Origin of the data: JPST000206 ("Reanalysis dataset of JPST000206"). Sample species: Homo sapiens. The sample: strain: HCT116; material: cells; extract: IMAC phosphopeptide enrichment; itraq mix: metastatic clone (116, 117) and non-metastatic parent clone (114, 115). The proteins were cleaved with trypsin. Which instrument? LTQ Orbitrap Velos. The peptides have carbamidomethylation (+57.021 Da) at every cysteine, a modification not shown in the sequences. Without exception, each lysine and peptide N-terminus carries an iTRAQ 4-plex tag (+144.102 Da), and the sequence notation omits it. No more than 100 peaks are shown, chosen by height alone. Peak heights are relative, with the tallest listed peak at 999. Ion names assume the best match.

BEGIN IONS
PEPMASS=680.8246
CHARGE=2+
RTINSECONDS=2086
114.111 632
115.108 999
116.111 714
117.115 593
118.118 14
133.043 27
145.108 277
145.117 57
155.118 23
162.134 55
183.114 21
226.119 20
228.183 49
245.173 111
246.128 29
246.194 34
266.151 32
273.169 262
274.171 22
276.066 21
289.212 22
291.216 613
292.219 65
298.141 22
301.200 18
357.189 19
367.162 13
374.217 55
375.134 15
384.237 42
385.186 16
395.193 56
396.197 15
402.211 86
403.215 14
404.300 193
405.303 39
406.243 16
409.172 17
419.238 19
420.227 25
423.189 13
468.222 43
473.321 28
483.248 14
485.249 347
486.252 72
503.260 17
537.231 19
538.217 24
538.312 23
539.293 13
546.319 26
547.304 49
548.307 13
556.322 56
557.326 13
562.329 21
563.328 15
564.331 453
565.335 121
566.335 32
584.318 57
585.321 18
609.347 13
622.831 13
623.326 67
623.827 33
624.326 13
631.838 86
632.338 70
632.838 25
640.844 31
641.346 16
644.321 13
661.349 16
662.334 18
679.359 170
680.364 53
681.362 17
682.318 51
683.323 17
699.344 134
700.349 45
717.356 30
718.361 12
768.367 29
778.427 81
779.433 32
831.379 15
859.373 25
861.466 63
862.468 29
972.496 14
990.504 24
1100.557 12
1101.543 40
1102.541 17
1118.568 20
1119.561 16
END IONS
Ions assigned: 291.216 [y1], 404.300 [y2], 564.331 [y3], 778.427 [y5], 273.169 [b1], 402.211 [b2], 546.319 [y3-H2O], 547.304 [y3-NH3], 661.349 [y4-H2O], 662.334 [y4-NH3], 861.466 [y6-H3PO4], 990.504 [y7-H3PO4], 385.186 [b2-NH3], 485.249 [b3-H3PO4], 584.318 [b4-H3PO4], 699.344 [b5-H3PO4], 859.373 [b6-H3PO4], 245.173 [a1], 374.217 [a2], 631.838 [prec-H3PO4^2], 276.066 [internal-DC], 375.134 [internal-VDC], 133.043 [imm C(cam)], 114.111 [reporter ion], 115.108 [reporter ion], 116.111 [reporter ion], 117.115 [reporter ion], 118.118 [reporter ion M+1], 274.171 [b1 M+1], 292.219 [y1 M+1], 403.215 [b2 M+1], 405.303 [y2 M+1], 486.252 [b3-H3PO4 M+1], 548.307 [y3-NH3 M+1], 565.335 [y3 M+1], 566.335 [y3 M+2], 585.321 [b4-H3PO4 M+1], 632.338 [prec-H3PO4^2 M+1], 632.838 [prec-H3PO4^2 M+2], 700.349 [b5-H3PO4 M+1], 779.433 [y5 M+1], 862.468 [y6-H3PO4 M+1]
Candidates:
1. QET[Phospho]VDCLK: confident, 99%
Mods: phosphorylation on T3
Monoisotopic mass: 1359.6349 Da
Precursor error: -0.2 ppm
Intensity explained: 77%
Bond coverage: 6 of 7
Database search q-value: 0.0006
Observed mass: 1359.635 Da
Residues whose order the peaks leave open: V4-D5